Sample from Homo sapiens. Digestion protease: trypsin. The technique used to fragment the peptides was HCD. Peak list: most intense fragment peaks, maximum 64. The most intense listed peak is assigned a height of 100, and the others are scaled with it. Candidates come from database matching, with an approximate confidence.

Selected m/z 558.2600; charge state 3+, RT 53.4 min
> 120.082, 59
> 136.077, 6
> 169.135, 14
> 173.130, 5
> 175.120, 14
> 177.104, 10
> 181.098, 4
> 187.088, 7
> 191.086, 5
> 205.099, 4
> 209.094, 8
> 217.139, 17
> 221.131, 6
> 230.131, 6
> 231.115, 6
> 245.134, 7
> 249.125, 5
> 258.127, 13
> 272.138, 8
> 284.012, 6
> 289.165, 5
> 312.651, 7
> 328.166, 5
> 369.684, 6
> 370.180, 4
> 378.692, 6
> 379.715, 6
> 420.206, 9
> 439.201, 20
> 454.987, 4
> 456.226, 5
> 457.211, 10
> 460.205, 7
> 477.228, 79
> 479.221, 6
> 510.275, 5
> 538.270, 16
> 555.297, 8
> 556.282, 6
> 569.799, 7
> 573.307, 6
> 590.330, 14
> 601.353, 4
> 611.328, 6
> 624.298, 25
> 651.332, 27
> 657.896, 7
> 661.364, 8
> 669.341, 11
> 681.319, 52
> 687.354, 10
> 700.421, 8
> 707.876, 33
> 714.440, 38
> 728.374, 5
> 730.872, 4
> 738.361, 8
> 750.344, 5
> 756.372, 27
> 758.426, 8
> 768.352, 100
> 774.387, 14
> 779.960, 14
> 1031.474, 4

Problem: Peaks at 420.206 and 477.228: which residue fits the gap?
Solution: The peaks are 57.022 apart, matching glycine (G) with residue mass 57.021.

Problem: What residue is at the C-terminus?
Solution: Arginine [R].

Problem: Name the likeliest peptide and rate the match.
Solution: QPFTVNSMSGFGMNR (0.99)

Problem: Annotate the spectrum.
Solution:
Imm-F 120.082
y_1 175.120
internal GF-CO 177.104
internal GF 205.099
b_2-NH3 209.094
internal FT-CO 221.131
internal FT-H2O 231.115
internal FT 249.125
y_2-NH3 272.138
y_2 289.165
y_5^2+ 312.651
y_3 420.206
b_4-H2O 456.226
b_4-NH3 457.211
y_4-NH3 460.205
y_4 477.228
b_5-H2O 555.297
b_5-NH3 556.282
b_5 573.307
y_5 624.298
b_6-H2O 669.341
y_6 681.319
b_6 687.354
y_7-H2O 750.344
b_7-H2O 756.372
y_7 768.352
b_7 774.387
b_10-H2O 1031.474

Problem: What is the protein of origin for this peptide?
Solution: CCR4-NOT transcription complex subunit 2 (CNOT2, Q9NZN8), residues 184 to 198.

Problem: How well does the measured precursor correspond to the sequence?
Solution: With a calculated m/z of 558.2572, the error comes to +5.0 ppm.

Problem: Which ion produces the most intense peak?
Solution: Ion y_7 is the peak at m/z 768.352: the last 7 residues (SGFGMNR), charge 1+.

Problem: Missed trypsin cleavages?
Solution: The peptide contains none.